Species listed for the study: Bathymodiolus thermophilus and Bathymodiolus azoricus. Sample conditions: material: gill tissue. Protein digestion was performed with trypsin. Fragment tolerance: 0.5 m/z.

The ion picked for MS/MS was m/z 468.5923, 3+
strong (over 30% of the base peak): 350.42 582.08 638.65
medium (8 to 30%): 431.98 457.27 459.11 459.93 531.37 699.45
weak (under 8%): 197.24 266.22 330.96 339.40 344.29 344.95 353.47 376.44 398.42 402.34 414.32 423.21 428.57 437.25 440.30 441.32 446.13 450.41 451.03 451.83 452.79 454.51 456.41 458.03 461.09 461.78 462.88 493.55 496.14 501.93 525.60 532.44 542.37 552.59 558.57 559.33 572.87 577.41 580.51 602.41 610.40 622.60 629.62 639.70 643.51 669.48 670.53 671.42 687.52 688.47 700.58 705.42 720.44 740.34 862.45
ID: KLGDKYPAELNR
Est. probability: 0.99
PTMs: none | Molecular formula: C62H102N18O19 | Theoretical neutral mass: 1402.7569 Da | Explained intensity: 62% | Cleavages seen: 9 of 11 | Observed mass: 1402.755 Da
Labelled peaks: y6++ 350.42 | b6++ 353.47 | y3 402.34 | b4 414.32 | y7++ 431.98 | y4 531.37 | y4 M+1 532.44 | b5 542.37 | b10++ 558.57 | y10++ 582.08 | y5 602.41 | y11++ 638.65 | y6 699.45 | y6 M+1 700.58 | b6 705.42 | y7 862.45